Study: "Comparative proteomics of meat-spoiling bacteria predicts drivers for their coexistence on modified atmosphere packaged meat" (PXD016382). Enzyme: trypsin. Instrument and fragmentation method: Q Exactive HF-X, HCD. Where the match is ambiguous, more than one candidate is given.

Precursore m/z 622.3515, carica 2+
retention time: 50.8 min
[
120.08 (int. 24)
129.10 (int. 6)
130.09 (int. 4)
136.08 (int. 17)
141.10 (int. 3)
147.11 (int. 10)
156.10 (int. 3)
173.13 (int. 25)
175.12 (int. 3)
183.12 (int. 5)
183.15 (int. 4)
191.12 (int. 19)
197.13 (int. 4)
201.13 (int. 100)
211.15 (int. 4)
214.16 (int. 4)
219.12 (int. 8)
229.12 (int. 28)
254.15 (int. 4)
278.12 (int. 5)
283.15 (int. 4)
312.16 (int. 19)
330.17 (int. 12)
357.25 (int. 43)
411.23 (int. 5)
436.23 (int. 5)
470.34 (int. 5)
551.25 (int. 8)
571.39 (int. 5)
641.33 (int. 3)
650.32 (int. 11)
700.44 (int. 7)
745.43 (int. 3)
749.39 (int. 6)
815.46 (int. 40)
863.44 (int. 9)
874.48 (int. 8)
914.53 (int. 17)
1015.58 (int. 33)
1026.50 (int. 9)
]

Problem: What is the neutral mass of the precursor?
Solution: 1242.688 Da, obtained as 2 × (m/z − 1.00728).

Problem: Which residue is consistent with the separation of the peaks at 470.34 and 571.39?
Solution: Gap of 101.05 observed, consistent with residue mass 101.05 for threonine (T).

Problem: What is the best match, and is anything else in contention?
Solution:
- DITVDETLPIK 99%

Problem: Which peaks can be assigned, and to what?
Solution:
mz,ion
201.13,a2
357.25,y3
815.46,y7
1015.58,y9
229.12,b2
312.16,b3-H2O
914.53,y8
330.17,b3
147.11,y1
700.44,y6
129.10,y1-H2O
470.34,y4
571.39,y5
411.23,b4-H2O
183.15,int(LP-CO)
130.09,y1-NH3
211.15,int(LP)